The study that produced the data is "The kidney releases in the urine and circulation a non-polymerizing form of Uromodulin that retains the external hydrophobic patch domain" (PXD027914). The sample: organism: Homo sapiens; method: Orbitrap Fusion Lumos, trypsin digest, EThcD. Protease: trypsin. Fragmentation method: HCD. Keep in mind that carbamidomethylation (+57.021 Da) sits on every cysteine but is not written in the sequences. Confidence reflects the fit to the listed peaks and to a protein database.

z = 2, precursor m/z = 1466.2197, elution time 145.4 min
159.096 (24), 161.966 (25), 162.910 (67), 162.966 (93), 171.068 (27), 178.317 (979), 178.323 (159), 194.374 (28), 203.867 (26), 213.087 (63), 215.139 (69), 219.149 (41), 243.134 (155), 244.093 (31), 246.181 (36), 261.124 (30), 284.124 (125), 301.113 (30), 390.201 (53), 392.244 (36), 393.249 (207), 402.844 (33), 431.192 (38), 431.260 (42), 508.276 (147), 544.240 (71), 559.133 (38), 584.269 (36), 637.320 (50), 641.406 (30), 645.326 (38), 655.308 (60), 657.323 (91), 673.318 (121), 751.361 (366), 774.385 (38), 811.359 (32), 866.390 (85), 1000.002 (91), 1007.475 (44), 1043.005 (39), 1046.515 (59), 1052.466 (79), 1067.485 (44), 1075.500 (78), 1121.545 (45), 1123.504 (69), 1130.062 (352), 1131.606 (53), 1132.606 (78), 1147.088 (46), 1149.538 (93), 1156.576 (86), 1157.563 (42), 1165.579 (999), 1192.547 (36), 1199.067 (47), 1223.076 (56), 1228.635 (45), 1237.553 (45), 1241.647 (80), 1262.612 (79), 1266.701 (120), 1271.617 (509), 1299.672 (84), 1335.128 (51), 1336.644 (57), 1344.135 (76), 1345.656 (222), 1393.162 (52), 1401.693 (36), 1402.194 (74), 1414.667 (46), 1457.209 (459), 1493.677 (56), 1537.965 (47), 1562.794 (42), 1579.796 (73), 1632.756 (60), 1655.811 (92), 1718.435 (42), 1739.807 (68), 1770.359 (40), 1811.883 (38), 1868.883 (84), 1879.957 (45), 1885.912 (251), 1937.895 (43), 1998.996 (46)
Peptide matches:
1. ELFPDAPYIPRPGQINAWDNEDFVK: 99%
Mods: none
Elemental formula: C136H195N33O40
Calculated monoisotopic mass: 2930.4239 Da
Mass error: +0.3 ppm
Bond coverage: 18 of 24
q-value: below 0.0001
Observed mass: 2930.425 Da
Residues the ladder does not order: P4-D5, P7-Y8, P10-R11, P12-I15
Marked peaks:
y2+: 246.181
y3+: 393.249
y4+: 508.276
y5+: 637.320
y6+: 751.361
y7+: 866.390
y8+: 1052.466
y9+: 1123.504
y10+: 1237.553
y14+: 1632.756
y16+: 1885.912
y17+: 1998.996
y17++: 1000.002
y19++: 1130.062
y20++: 1165.579
y22++: 1271.617
y24++: 1401.693
b2+: 243.134
b3+: 390.201
b6+: 673.318
b9+: 1046.515
b11+: 1299.672
b17+: 1879.957
b24++: 1393.162
y16-NH3+: 1868.883
y19-NH3++: 1121.545
y20-H2O++: 1156.576
y22-H2O++: 1262.612
y23-NH3++: 1336.644
b5-H2O+: 584.269
b6-H2O+: 655.308
b23-NH3++: 1335.128
a2+: 215.139
a6+: 645.326
parent-H2O++: 1457.209
int(PD): 213.087
int(NE): 244.093
int(PY): 261.124
int(PDA): 284.124
int(FPDA): 431.192
int(PDAPY): 544.240
int(PDAPYI): 657.323
y24++ iso1: 1402.194